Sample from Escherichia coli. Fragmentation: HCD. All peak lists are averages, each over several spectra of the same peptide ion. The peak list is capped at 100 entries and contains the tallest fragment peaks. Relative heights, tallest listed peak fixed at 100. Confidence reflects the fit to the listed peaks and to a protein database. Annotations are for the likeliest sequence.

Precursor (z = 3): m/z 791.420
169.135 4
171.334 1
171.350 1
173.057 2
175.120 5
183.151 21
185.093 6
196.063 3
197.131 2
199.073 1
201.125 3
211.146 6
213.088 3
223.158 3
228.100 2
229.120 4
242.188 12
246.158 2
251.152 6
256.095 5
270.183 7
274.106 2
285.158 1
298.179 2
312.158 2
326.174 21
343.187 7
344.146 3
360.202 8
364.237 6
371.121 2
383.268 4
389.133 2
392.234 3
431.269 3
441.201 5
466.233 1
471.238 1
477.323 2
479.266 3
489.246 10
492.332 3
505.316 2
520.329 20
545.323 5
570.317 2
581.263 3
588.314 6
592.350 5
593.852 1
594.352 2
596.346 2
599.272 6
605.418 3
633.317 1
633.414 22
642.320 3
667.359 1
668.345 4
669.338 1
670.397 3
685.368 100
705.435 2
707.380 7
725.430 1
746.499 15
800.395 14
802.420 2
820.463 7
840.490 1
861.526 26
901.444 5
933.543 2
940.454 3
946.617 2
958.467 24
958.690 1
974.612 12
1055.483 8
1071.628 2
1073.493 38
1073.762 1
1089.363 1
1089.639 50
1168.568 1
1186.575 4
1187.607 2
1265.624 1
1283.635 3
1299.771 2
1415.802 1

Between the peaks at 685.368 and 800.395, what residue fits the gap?
Observed difference: 115.027. Matching residue: aspartate (D). Residue mass: 115.027.

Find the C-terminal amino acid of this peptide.
Residue: arginine (R).

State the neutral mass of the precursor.
It is 2371.238 Da, since (m/z − 1.00728) × 3 gives that value.

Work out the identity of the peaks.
{"y1 +R": 175.12, "y2 +A": 246.16, "y3 +N": 360.20, "y4 +E": 489.25, "y5 +V": 588.31, "y6 +P": 685.37, "y6++": 343.19, "y7 +D": 800.40, "y8 +T": 901.44, "y9 +G": 958.47, "y10 +D": 1073.49, "y11 +I": 1186.58, "y12 +P": 1283.64, "y12++": 642.32, "b2 +[+57.0215]-VL": 270.18, "b3 +L": 383.27, "b4 +H": 520.33, "b5 +L": 633.41, "b6 +I": 746.50, "b7 +D": 861.53, "b7++": 431.27, "b8 +I": 974.61, "b9 +D": 1089.64, "b9++": 545.32, "b10++ +P": 593.85, "b11 +I": 1299.77, "y4-H2O": 471.24, "y6-H2O": 667.36, "y6-NH3": 668.35, "y9-H2O": 940.45, "y10-H2O": 1055.48, "y11-H2O": 1168.57, "y12-H2O": 1265.62, "y12-H2O++": 633.32, "b9-H2O": 1071.63, "a2": 242.19, "a4": 492.33, "a5": 605.42, "a8": 946.62, "int PV-CO": 169.14, "int DG": 173.06, "int PI-CO": 183.15, "int DP-CO": 185.09, "int PV": 197.13, "int ID-CO": 201.13, "int PI": 211.15, "int DP": 213.09, "int LH-CO": 223.16, "int ID": 229.12, "int LH": 251.15, "int DGT-H2O": 256.10, "int DGT": 274.11, "int DPV": 312.16, "int IDP": 326.17, "int DID": 344.15, "int LLH": 364.24, "int DGTD": 389.13, "int DIDP": 441.20, "int LLHL": 477.32, "int HLID": 479.27, "int PIDGTD": 599.27, "y6-NH3 isotope": 669.34}

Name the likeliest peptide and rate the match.
[+57.0215]-VLLHLIDIDPIDGTDPVENAR
Estimated probability: 0.98

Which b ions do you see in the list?
b2, b3, b4, b5, b6, b7, b8, b9, b10 and b11.